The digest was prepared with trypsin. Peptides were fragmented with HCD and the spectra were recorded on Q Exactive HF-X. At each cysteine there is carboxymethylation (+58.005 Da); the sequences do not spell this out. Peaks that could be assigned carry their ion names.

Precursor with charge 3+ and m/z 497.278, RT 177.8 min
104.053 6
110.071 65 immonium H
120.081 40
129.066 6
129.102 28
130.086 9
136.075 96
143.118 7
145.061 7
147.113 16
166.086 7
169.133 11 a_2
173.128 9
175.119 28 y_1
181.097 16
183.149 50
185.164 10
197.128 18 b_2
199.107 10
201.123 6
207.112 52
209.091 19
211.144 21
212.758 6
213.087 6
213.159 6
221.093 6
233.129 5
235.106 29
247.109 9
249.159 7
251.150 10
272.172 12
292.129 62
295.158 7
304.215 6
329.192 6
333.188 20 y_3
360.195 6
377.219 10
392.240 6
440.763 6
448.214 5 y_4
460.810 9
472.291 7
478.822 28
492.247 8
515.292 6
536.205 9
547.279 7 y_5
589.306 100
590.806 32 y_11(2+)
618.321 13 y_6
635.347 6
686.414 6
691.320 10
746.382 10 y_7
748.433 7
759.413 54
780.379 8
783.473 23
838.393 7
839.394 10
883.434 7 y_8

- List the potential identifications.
  * VPLPSLHQAVDTGR (0.90)
Apparently also in the isolation window: AYGLPYGPR [z=2] - b_2 235.11, y_2 272.17, b_3 292.13, y_3 329.19, y_5 589.31, y_7 759.41